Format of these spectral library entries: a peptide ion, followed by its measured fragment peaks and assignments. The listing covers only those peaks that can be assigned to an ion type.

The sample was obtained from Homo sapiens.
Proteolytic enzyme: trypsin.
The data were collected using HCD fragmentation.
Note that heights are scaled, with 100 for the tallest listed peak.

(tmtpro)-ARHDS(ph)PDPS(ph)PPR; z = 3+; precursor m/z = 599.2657
158.092 : 5 [y1-NH3],
175.119 : 20 [y1],
253.093 : 3 [internal HD],
255.145 : 4 [y2-NH3],
335.209 : 3 [b3++],
352.197 : 5 [y3-NH3],
369.224 : 29 [y3],
392.723 : 15 [b4++],
427.233 : 37 [b5-H3PO4++],
533.273 : 40 [b7-H3PO4++],
535.297 : 100 [y5-H3PO4],
566.603 : 15 [parent-H3PO4+++],
582.261 : 16 [b7++],
633.271 : 4 [y5],
665.297 : 5 [b9-H3PO4++],
747.377 : 9 [y7-H3PO4]
Probability: 99%

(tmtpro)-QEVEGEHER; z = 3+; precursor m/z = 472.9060
158.092 : 14 [y1-NH3],
175.119 : 100 [y1],
305.213 : 14 [cleaved tag],
433.272 : 18 [b1],
562.314 : 24 [b2],
627.283 : 13 [y5],
756.325 : 13 [y6]
Probability: 99%

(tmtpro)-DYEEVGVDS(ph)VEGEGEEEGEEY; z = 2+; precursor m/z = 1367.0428
136.075 : 14 [imm(Y)],
159.076 : 23 [internal EG-CO],
169.060 : 16 [internal EG-H2O],
182.081 : 19 [y1],
187.071 : 68 [internal EG],
231.097 : 14 [internal EE-CO],
241.081 : 40 [internal EE-H2O],
259.092 : 31 [internal EE],
293.113 : 33 [y2-H2O],
298.103 : 44 [internal EGE-H2O],
305.213 : 12 [cleaved tag],
316.113 : 39 [internal EGE],
420.240 : 42 [b1],
445.155 : 17 [internal EGEE],
583.303 : 17 [b2],
684.351 : 11 [a3],
712.345 : 41 [b3],
813.390 : 17 [a4],
841.387 : 100 [b4],
912.460 : 13 [a5],
940.456 : 64 [b5],
997.477 : 45 [b6],
1096.544 : 35 [b7],
1211.571 : 18 [b8],
1280.592 : 16 [b9-H3PO4],
1379.660 : 23 [b10-H3PO4],
1508.703 : 15 [b11-H3PO4],
1509.707 : 19 [b11-H3PO4 iso1]
Probability: 99%